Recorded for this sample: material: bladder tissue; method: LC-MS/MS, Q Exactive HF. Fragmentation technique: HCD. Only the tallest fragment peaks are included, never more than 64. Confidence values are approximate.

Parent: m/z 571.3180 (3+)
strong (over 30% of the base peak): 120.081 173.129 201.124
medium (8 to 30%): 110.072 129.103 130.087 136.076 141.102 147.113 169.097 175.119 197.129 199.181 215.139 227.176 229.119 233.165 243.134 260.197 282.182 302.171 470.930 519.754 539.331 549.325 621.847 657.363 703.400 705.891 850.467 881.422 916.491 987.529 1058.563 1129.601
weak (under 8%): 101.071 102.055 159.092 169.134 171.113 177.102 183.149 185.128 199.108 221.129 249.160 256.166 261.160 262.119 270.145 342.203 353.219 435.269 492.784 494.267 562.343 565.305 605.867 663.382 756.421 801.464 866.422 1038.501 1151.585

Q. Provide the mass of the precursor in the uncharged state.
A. (m/z − 1.00728) × 3 = 1710.932 Da.

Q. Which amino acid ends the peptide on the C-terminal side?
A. Lysine (K)

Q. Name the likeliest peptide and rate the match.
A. SLTPALAAHFSENLIK 99%

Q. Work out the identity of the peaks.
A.
  147.113 y1
  260.197 y2
  703.400 y6
  850.467 y7
  987.529 y8
  494.267 y8++
  1058.563 y9
  1129.601 y10
  565.305 y10++
  621.847 y11++
  657.363 y12++
  705.891 y13++
  470.930 y13+++
  756.421 y14++
  201.124 b2
  302.171 b3
  129.103 y1-H2O
  130.087 y1-NH3
  173.129 a2
  141.102 PA-CO internal
  169.097 PA internal
  171.113 TP-CO internal
  185.128 AL internal
  197.129 LT-H2O internal
  199.108 TP internal
  199.181 LI-CO internal
  215.139 LT internal
  227.176 LI internal
  256.166 ALA internal
  270.145 TPA internal
  282.182 PAL internal
  353.219 PALA internal
  102.055 imm(E)
  110.072 imm(H)
  120.081 imm(F)